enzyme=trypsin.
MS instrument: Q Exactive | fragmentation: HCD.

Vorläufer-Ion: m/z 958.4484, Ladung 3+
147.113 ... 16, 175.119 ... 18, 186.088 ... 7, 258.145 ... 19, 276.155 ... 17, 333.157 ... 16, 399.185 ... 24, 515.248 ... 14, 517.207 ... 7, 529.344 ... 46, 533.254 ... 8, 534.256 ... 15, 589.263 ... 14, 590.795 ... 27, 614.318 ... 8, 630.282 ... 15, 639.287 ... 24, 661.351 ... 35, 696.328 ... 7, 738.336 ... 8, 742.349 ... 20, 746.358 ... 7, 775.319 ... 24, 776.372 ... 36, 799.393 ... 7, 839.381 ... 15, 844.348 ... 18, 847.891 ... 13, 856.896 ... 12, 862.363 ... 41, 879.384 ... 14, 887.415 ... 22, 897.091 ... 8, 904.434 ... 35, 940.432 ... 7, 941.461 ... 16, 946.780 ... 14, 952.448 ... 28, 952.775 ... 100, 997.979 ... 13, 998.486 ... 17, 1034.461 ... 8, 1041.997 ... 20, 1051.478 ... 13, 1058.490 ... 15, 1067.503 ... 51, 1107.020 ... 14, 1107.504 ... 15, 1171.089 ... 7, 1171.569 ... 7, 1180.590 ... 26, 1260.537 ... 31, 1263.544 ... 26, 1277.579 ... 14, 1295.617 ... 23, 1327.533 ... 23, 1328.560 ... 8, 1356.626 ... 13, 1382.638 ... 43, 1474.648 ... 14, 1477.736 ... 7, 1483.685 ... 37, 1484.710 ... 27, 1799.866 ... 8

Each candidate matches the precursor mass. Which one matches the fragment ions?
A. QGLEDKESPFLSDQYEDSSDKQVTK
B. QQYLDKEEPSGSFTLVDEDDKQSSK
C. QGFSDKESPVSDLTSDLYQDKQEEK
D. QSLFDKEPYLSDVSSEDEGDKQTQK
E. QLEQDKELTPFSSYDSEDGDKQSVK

The answer is QGFSDKESPVSDLTSDLYQDKQEEK, option C. Matched fragment ions of the b and y series: 3 for A, 2 for B, 21 for C, 2 for D and 1 for E.

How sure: near certain, 99%
Marked peaks: p-NH3^3 952.775 | y8 1067.503 | y11 1382.638 | b8-NH3 862.363 | y12 1483.685 | y6 776.372 | y7 904.434 | y5 661.351 | b12-NH3 1260.537 | p-H2O^3 952.448 | y9^2 590.795 | y9 1180.590 | b7-NH3 775.319 | b12^2 639.287 | int. PVSD 399.185 | y10 1295.617 | y7-NH3 887.415 | y12^2 742.349 | y2-H2O 258.145 | y17^2+i 998.486 | y2 276.155 | y1 147.113 | b3 333.157 | b10-NH3 1058.490 | y8^2 534.256 | b12-H2O^2 630.282 | b8 879.384 | y4-H2O 515.248 | b14-NH3 1474.648 | b12 1277.579 | y14-NH3^2 847.891 | y17^2 997.979 | y4 533.254 | b14^2 746.358 | y16-H2O^2 940.432 | b5-H2O 517.207 | b2 186.088